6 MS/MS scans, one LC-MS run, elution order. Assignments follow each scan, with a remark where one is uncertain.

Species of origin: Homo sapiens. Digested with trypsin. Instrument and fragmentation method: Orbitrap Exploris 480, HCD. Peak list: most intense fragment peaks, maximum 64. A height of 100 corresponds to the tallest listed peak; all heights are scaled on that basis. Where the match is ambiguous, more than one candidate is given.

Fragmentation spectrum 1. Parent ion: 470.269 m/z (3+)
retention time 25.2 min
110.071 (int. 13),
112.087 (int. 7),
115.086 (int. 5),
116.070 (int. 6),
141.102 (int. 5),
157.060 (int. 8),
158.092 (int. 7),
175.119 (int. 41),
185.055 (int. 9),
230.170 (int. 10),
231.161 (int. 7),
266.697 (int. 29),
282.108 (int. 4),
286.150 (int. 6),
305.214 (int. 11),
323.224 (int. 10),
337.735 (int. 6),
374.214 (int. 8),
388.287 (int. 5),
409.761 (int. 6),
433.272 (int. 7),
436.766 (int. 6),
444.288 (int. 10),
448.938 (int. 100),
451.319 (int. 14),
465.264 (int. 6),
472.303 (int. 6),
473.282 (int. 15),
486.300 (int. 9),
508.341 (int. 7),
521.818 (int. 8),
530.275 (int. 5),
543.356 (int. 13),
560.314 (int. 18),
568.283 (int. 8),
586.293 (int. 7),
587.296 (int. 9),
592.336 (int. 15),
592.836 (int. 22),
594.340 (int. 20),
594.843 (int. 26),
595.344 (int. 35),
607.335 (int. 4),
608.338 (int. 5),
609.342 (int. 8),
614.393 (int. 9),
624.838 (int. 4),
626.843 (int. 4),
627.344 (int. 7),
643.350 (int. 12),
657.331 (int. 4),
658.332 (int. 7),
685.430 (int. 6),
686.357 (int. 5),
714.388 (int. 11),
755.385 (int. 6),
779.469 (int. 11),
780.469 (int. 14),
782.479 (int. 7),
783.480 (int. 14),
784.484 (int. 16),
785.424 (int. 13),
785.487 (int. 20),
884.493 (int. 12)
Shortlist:
1. [+304.2071]-RVAAM[+15.9949]SVAQR, moderate
Assignments:
immonium R-NH3: 112.087
y1-NH3: 158.092
y1: 175.119
b1(2+): 231.161
y2-NH3: 286.150
whole tag: 305.214
y3: 374.214
parent-CH4SO(3+): 448.938
y4: 473.282
b2-NH3: 543.356
y5: 560.314
b3-NH3: 614.393
y6-CH4SO: 643.350
b4-NH3: 685.430
y7-CH4SO: 714.388
y8-CH4SO: 785.424
y9-CH4SO: 884.493

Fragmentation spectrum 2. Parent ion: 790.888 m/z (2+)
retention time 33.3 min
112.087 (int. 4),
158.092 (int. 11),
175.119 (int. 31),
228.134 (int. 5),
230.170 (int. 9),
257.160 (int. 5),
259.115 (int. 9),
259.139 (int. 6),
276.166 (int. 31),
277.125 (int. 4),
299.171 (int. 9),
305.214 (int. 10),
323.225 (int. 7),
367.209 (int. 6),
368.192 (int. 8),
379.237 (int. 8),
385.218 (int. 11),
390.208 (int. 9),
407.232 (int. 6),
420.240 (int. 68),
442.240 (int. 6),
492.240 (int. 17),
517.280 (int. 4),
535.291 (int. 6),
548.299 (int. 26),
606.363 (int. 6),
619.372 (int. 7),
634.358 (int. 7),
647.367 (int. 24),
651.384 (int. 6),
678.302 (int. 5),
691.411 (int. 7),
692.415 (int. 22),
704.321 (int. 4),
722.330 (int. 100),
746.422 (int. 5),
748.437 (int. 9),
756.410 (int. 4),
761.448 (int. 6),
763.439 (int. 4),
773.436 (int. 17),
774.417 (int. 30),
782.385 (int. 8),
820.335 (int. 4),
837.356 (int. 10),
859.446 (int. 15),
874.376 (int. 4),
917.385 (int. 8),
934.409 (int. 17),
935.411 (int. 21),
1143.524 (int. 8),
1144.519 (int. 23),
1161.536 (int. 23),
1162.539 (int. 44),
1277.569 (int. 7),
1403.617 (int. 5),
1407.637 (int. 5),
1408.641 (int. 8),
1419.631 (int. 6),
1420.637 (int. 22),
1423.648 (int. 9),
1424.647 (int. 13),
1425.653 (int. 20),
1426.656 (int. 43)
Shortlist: unidentified

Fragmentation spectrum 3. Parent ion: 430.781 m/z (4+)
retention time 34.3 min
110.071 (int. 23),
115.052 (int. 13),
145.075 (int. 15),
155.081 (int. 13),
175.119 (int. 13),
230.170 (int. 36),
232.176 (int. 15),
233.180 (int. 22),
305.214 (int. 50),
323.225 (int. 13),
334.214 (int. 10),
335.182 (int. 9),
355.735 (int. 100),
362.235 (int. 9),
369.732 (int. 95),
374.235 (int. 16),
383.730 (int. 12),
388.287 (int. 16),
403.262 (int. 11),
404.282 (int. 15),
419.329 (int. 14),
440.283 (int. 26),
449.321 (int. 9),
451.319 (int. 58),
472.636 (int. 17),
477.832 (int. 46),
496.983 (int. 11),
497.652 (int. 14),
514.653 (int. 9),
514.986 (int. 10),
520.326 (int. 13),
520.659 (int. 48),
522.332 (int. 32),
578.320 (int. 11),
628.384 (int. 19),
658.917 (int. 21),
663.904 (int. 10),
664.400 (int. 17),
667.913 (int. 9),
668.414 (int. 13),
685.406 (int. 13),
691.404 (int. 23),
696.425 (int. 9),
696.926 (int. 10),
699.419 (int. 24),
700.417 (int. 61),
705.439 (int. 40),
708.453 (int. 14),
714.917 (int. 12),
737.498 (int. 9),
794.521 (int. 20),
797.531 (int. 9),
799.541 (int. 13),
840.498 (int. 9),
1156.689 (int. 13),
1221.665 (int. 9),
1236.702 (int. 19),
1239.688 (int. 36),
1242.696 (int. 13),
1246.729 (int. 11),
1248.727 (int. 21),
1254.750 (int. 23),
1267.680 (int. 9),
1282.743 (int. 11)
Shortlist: unknown

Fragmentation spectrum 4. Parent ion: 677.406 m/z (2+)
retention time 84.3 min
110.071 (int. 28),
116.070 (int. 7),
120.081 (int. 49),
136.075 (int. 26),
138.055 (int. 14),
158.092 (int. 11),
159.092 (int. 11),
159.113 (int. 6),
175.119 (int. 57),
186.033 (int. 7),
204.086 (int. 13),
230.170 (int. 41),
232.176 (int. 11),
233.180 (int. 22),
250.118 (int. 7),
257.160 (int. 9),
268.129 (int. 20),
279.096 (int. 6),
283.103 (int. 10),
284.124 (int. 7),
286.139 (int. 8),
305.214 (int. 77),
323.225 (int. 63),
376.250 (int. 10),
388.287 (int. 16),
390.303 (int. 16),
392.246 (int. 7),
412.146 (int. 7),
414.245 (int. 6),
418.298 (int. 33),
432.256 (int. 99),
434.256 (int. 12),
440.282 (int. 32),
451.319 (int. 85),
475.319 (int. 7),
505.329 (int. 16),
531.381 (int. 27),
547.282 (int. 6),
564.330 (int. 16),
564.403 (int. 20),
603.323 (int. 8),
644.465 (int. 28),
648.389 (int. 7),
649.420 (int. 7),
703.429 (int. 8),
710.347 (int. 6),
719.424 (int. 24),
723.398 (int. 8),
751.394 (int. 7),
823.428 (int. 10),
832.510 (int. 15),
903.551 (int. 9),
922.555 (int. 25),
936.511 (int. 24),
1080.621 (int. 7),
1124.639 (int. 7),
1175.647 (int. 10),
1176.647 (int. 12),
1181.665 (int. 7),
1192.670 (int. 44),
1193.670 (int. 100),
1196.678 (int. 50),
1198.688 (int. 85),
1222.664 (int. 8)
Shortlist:
1. [+304.2071]-ILLYSLDGR, moderate
Assignments:
immonium Y: 136.075
y1-NH3: 158.092
y1: 175.119
whole tag: 305.214
a1: 390.303
b1: 418.298
b2: 531.381
y5: 547.282
b3: 644.465
y6: 710.347
y7: 823.428
y8: 936.511

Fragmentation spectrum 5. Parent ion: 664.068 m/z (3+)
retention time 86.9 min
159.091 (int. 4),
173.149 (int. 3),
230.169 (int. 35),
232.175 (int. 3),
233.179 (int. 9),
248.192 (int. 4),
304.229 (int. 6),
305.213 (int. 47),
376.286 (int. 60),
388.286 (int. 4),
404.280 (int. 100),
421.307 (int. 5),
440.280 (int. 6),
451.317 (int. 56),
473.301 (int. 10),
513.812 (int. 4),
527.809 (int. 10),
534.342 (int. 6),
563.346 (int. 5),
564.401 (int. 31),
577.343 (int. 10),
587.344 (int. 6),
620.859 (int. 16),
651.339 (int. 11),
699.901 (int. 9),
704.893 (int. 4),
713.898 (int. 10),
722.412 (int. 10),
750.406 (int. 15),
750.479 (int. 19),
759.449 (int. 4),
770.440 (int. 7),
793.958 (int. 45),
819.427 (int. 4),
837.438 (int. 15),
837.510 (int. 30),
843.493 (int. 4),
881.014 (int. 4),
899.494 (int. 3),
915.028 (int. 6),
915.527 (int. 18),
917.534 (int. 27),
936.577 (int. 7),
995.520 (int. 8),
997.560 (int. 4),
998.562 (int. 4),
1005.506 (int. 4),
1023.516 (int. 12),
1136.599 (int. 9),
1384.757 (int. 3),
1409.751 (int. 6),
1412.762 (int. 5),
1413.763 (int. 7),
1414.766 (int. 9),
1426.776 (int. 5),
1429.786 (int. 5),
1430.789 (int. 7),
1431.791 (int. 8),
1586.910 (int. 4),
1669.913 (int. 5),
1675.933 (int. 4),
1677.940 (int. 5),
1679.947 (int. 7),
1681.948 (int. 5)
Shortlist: no confident match

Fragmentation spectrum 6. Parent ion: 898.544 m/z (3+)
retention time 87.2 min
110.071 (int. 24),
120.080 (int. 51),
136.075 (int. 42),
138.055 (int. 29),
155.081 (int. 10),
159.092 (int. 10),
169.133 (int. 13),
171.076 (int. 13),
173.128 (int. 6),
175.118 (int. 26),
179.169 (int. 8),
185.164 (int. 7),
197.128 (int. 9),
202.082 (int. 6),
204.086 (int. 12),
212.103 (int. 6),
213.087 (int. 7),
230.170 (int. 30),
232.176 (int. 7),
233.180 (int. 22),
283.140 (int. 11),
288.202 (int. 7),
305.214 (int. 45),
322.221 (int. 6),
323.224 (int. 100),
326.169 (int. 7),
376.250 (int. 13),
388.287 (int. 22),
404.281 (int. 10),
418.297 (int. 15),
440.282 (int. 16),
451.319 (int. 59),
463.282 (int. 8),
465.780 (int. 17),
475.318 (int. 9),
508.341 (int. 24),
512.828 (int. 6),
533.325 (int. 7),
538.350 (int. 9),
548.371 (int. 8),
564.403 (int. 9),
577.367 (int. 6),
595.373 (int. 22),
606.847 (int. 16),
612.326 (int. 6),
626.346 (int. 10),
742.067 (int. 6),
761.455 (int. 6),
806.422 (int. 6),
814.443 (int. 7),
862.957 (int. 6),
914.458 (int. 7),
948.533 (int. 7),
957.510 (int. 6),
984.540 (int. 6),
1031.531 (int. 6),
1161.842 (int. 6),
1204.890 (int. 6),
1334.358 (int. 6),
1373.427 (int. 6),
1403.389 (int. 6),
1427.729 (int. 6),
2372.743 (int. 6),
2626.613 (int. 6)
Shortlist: none found